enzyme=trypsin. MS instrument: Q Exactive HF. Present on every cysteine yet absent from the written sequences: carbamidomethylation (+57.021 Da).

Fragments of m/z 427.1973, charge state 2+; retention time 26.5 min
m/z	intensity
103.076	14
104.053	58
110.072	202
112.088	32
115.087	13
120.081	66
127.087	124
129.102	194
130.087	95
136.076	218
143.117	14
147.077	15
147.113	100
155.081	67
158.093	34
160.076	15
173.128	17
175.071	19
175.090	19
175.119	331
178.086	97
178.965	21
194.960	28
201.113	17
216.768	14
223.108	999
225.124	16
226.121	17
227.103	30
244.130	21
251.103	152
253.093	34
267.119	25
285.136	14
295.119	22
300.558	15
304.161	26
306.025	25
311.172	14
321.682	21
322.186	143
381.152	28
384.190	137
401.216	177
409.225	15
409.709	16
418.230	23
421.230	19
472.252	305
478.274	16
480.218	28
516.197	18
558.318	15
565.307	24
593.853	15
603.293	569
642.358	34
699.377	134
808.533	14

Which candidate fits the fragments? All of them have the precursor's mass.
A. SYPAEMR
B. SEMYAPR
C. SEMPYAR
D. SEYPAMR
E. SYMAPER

Answer E: SYMAPER.

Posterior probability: 0.99
Fragment ions:
104.05 imm. M
112.09 imm. R-NH3
136.08 imm. Y
158.09 y(1)-NH3
175.12 y(1)
223.11 a(2)
227.10 int. PE
251.10 b(2)
304.16 y(2)
384.19 y(3)-NH3
401.22 y(3)
472.25 y(4)
603.29 y(5)